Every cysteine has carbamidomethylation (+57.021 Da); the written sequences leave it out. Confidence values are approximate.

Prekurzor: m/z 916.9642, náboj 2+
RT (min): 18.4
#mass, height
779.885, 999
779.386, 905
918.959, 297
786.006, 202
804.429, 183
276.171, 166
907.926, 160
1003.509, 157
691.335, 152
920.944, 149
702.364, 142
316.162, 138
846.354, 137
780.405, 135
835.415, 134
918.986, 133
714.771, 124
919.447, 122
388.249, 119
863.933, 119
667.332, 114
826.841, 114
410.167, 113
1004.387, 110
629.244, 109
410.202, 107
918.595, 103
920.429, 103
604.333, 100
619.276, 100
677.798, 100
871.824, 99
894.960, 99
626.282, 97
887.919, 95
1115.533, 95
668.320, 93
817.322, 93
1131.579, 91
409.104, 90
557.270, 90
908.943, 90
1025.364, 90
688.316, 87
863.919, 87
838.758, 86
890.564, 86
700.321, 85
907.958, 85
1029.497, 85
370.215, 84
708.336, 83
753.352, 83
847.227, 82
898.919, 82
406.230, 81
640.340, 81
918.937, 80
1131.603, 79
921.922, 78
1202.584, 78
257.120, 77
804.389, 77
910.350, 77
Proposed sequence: FKPSNQQAQISETAQR [0.90]
Modified residues: none; Formula: C77H125N25O27; Mass error: -2.1 ppm; Explained intensity: 35%; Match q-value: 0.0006; Neutral mass: 1831.914 Da; Order not shown by the fragments: F1-K2, P3-Q6, A8-Q9, S11-R16
Ions assigned:
mz,ion
276.171,b2
557.270,b5-NH3
691.335,y6
702.364,b6
779.386,y14++
779.885,y14++ isotope
804.429,y7
907.958,prec-H2O++
1003.509,y9
1029.497,b9
1131.579,y10

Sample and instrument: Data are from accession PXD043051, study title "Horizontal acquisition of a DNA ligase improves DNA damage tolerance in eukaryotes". Biological source: Adineta vaga. Sample conditions: material: whole animal soluble protein extract. The digest was prepared with trypsin. Mass spectrometer: timsTOF Pro.